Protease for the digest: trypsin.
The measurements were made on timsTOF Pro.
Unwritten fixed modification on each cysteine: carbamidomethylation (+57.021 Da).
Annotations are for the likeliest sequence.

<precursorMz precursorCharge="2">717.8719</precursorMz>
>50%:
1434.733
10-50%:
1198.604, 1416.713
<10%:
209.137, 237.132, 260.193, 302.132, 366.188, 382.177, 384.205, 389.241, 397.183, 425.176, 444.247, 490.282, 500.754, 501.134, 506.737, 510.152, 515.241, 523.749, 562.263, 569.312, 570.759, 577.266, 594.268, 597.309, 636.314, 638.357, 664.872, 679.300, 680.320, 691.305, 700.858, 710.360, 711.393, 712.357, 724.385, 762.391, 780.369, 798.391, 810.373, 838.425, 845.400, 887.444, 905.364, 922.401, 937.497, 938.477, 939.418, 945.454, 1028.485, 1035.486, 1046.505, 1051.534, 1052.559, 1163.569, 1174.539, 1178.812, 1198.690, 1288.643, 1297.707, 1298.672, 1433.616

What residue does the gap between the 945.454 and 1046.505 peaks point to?
Measured gap 101.051 versus residue mass 101.048: a match to threonine (T).

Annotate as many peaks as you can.
260.193 y2, 389.241 y3, 490.282 y4, 724.385 y6, 838.425 y7, 937.497 y8, 1051.534 y9, 1198.604 y10, 237.132 b2, 384.205 b3, 597.309 b5, 798.391 b7, 945.454 b8, 1046.505 b9, 523.749 b9 2+, 1288.643 b11, 366.188 b3-H2O, 780.369 b7-H2O, 1028.485 b9-H2O, 515.241 b9-NH3 2+, 636.314 b11-NH3 2+, 209.137 a2, 569.312 a5, 1434.733 precursor

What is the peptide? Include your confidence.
{"HVFNVNSFTELK": "99%"}

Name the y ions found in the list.
y2, y3, y4, y6, y7, y8, y9 and y10.

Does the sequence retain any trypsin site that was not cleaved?
Missed sites: 0.

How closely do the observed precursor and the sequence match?
The expected m/z is 717.8724, making the error -0.7 ppm.